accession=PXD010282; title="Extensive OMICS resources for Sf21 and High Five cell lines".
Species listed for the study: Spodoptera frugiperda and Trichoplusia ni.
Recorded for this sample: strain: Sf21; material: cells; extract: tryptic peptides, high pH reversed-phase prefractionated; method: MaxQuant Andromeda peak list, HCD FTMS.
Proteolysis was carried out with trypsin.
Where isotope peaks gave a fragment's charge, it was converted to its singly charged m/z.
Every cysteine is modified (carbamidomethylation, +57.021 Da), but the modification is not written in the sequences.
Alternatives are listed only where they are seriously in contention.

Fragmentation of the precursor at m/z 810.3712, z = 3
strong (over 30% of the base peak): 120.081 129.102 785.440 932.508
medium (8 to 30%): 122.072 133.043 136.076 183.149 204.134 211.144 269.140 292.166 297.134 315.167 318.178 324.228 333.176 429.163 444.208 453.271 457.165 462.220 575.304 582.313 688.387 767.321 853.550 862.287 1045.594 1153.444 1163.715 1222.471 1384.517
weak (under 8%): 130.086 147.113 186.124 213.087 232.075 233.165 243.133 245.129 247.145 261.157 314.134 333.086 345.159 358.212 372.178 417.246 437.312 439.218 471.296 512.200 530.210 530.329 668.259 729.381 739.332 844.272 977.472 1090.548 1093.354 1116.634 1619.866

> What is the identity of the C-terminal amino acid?
Lysine (K).

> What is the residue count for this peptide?
21 residues long.

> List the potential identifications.
YKPDTDTCGDCALFPIIEEGK
Est. probability: 0.99

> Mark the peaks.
[(120.081, "imm F"), (129.102, "y(1)-H2O"), (130.086, "y(1)-NH3"), (133.043, "imm C(cam)"), (136.076, "imm Y"), (147.113, "y(1)"), (183.149, "internal-PI-CO"), (186.124, "y(2)-H2O"), (204.134, "y(2)"), (211.144, "internal-PI"), (213.087, "internal-PD"), (232.075, "internal-CA"), (243.133, "internal-IE"), (245.129, "internal-FP"), (292.166, "b(2)"), (314.134, "internal-PDT"), (315.167, "y(3)-H2O"), (324.228, "internal-PII"), (333.086, "internal-CGD"), (333.176, "y(3)"), (345.159, "internal-CAL"), (358.212, "internal-LFP"), (372.178, "internal-IEE"), (429.163, "internal-PDTD"), (444.208, "y(4)-H2O"), (453.271, "internal-PIIE"), (462.220, "y(4)"), (471.296, "internal-LFPI"), (530.210, "internal-PDTDT"), (575.304, "y(5)"), (582.313, "internal-PIIEE"), (688.387, "y(6)"), (785.440, "y(7)"), (932.508, "y(8)"), (1045.594, "y(9)"), (1116.634, "y(10)"), (1153.444, "b(10)"), (1384.517, "b(12)")]